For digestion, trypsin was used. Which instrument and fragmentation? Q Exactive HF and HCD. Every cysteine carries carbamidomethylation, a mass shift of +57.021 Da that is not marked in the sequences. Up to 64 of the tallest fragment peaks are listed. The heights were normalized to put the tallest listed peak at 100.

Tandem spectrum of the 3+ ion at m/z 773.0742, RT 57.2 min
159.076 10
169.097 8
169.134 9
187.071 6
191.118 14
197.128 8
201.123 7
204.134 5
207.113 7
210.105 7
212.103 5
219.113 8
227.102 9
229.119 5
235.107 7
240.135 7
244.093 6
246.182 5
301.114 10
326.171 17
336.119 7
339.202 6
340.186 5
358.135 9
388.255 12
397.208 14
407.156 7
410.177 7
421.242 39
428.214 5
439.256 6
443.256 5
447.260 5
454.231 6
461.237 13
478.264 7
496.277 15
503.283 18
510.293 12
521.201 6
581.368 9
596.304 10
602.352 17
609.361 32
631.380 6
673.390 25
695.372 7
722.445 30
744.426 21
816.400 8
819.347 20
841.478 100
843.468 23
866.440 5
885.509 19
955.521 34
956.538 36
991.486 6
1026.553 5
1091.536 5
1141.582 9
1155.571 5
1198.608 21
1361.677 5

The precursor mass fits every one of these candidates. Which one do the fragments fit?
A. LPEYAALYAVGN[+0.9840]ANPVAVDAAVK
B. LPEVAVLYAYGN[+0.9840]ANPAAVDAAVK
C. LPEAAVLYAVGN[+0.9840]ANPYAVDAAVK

Option B.

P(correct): 0.98
Fragment matches: y9 = 841.478, y9²⁺ = 421.242, b9 = 956.538, y10 = 955.521, b6 = 609.361, b7 = 722.445, y7 = 673.390, y13 = 1198.608, y8 = 744.426, b8 = 885.509, y5 = 503.283, y6 = 602.352, int PEV = 326.171, int PEVAV = 496.277, int PEVA = 397.208, b5 = 510.293, y4 = 388.255, int N[+0.9840]A-CO = 159.076, int N[+0.9840]AN = 301.114, int GN[+0.9840]AN = 358.135, y12 = 1141.582, int PE = 227.102, a6 = 581.368, int PA = 169.097, int YA-CO = 207.113, y10²⁺ = 478.264, int AYGN[+0.9840] = 407.156, int EV-CO = 201.123, int YGN[+0.9840] = 336.119, int PAA = 240.135, int YA = 235.107, int N[+0.9840]A = 187.071, int PAAVD = 454.231, b4 = 439.256, int GN[+0.9840]A = 244.093, int PAAV = 339.202, y11 = 1026.553, b3 = 340.186, int EV = 229.119, int NP = 212.103, y14 = 1361.677, y2 = 246.182, int AVLY = 447.260